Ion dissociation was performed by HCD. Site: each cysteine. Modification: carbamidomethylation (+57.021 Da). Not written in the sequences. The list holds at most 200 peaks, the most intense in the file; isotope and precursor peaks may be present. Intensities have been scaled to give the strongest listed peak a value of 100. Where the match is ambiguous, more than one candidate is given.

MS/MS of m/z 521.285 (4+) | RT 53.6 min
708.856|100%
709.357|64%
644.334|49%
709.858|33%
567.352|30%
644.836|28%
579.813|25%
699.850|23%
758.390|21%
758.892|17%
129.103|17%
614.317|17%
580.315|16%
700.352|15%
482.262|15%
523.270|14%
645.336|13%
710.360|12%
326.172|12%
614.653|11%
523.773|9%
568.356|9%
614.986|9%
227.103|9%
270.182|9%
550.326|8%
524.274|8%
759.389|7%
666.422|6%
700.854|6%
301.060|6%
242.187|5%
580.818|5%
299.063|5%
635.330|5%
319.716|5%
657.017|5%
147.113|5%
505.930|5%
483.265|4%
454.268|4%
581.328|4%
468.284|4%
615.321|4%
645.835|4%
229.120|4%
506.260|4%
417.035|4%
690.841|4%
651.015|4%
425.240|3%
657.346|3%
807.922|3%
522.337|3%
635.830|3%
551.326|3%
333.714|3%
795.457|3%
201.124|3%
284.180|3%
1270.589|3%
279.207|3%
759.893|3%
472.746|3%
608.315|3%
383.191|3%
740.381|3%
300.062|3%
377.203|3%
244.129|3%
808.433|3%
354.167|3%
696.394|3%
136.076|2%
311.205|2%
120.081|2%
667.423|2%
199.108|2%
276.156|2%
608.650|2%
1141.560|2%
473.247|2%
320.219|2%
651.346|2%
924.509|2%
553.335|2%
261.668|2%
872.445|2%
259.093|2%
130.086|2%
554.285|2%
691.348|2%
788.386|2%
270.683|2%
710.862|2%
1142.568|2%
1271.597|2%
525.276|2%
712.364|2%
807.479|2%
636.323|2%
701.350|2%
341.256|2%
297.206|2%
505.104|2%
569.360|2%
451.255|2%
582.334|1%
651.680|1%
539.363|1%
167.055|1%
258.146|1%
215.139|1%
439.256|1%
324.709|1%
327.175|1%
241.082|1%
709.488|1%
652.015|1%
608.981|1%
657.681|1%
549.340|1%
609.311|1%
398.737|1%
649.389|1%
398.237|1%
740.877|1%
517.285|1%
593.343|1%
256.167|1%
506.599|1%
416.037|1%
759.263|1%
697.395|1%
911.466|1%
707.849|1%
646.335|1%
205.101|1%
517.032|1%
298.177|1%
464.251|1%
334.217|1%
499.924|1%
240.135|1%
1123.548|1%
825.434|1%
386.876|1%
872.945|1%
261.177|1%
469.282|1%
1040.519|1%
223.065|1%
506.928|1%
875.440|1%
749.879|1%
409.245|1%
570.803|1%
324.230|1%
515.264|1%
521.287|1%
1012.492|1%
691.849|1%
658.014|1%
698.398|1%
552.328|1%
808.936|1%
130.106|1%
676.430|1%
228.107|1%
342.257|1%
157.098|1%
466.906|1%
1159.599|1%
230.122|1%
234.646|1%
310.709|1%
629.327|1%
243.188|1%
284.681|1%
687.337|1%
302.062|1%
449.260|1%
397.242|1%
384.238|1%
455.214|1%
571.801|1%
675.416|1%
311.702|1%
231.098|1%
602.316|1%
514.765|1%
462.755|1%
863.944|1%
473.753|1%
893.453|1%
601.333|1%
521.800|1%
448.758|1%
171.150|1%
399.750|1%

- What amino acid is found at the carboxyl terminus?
  Glutamate, i.e. E.

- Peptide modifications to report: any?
  None.

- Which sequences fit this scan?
  * LKPEVVEELTRKTYFTE [high]

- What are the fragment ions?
  120.081  imm. F
136.076  imm. Y
199.108  internal PE-CO
201.124  internal EV-CO
215.139  internal LT
227.103  internal PE
228.107  internal PE isotope
229.120  internal EV
230.122  internal EV isotope
231.098  y2-H2O
234.646  b4 2+
241.082  internal EE-H2O
242.187  b2
243.188  b2 isotope
259.093  internal EE
284.180  b5 2+
284.681  b5 2+ isotope
324.709  b6-H2O 2+
326.172  internal PEV
327.175  internal PEV isotope
333.714  b6 2+
334.217  b6 2+ isotope
386.876  y9 3+
398.237  b7 2+
398.737  b7 2+ isotope
425.240  internal PEVV
451.255  b4-NH3
454.268  internal KPEV
462.755  b8 2+
468.284  b4
472.746  y7 2+
473.247  y7 2+ isotope
505.930  y12 3+
506.260  y12 3+ isotope
506.599  y12 3+ 2nd isotope
517.032  parent-NH3 4+
517.285  parent-NH3 4+ isotope
521.287  parent 4+
523.270  y8 2+
523.773  y8 2+ isotope
524.274  y8 2+ 2nd isotope
549.340  b5-H2O
550.326  b5-NH3
551.326  b5-NH3 isotope
552.328  b5-NH3 2nd isotope
554.285  internal PEVVE
567.352  b5
568.356  b5 isotope
569.360  b5 2nd isotope
570.803  y9-H2O 2+
579.813  y9 2+
580.315  y9 2+ isotope
580.818  y9 2+ 2nd isotope
614.317  y15 3+
614.653  y15 3+ isotope
614.986  y15 3+ 2nd isotope
615.321  y15 3+ 3rd isotope
635.330  y10-H2O 2+
635.830  y10-H2O 2+ isotope
644.334  y10 2+
644.836  y10 2+ isotope
645.336  y10 2+ 2nd isotope
645.835  y10 2+ 3rd isotope
649.389  b6-NH3
657.017  y16 3+
657.346  y16 3+ isotope
657.681  y16 3+ 2nd isotope
658.014  y16 3+ 3rd isotope
666.422  b6
667.423  b6 isotope
699.850  y11-H2O 2+
700.352  y11-H2O 2+ isotope
700.854  y11-H2O 2+ 2nd isotope
701.350  y11-H2O 2+ 3rd isotope
708.856  y11 2+
709.357  y11 2+ isotope
709.858  y11 2+ 2nd isotope
710.360  y11 2+ 3rd isotope
749.879  y12-NH3 2+
758.390  y12 2+
758.892  y12 2+ isotope
759.389  y12 2+ 2nd isotope
759.893  y12 2+ 3rd isotope
788.386  y6
795.457  b7
807.922  y13 2+
872.445  y14 2+
872.945  y14 2+ isotope
924.509  b8